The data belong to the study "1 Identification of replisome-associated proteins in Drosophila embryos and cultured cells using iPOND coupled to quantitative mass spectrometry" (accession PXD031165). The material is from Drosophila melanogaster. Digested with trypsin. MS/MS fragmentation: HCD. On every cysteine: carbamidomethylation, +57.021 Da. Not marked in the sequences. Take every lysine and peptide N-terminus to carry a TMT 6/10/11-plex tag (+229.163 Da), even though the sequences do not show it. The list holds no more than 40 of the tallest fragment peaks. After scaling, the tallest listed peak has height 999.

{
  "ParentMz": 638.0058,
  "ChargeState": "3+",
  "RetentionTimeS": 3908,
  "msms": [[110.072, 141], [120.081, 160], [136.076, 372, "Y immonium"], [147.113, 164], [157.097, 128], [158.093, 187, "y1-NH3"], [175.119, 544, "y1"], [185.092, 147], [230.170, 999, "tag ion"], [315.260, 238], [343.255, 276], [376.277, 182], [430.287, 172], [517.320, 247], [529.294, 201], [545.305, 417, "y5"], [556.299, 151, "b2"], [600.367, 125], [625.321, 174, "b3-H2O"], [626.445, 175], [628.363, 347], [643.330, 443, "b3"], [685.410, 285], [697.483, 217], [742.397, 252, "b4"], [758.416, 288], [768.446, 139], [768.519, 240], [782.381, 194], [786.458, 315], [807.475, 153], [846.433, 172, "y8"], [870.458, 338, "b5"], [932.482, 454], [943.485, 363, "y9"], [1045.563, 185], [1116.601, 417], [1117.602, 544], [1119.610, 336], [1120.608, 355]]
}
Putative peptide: YYSVQVPSVDAPTTR
Confidence: 0.99
Alternatives: none
Mods: only the fixed ones
Monoisotopic mass: 1910.9941 Da
Mass error: +0.8 ppm
Matched intensity: 39%
Bonds covered: 8 of 14
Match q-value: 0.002
Taxon: Drosophila melanogaster
Precursor neutral mass: 1910.996 Da